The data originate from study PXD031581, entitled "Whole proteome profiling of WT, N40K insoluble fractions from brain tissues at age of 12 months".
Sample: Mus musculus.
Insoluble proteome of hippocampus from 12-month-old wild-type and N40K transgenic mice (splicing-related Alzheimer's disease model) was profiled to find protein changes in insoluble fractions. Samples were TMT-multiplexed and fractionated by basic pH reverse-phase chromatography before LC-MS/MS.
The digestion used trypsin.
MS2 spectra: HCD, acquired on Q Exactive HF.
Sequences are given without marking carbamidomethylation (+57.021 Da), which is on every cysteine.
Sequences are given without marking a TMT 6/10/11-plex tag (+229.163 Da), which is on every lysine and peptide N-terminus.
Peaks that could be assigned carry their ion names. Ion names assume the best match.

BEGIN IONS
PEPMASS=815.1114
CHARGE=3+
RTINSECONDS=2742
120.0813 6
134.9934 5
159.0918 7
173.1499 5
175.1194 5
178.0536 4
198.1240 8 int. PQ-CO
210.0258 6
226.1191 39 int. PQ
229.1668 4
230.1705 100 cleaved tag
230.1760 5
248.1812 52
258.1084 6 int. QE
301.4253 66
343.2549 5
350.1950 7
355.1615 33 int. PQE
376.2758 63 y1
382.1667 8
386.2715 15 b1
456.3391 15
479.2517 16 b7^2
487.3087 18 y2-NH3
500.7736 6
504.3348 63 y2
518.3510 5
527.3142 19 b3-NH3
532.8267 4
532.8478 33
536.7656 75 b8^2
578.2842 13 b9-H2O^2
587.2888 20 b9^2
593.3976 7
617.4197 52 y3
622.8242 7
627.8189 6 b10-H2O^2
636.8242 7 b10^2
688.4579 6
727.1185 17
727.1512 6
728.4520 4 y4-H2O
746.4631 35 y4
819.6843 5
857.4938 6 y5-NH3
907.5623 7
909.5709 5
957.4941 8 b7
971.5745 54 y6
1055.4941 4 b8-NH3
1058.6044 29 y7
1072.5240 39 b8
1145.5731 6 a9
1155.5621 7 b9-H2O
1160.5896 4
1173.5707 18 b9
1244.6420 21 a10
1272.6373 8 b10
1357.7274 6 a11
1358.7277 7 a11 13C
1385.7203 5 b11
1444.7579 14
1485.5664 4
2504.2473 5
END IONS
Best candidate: RASPNSDDTVLSPQELQK
Estimated confidence: near certain
PTMs: only the fixed ones | Calculated monoisotopic mass: 2442.3120 Da | Precursor error: +0.1 ppm | Intensity explained: 71% | Bonds covered: 11 of 17 | Protein match: Armadillo repeat-containing X-linked protein 3 (Armcx3, Q8BHS6) | Residues: 108-125 | Taxon: Mus musculus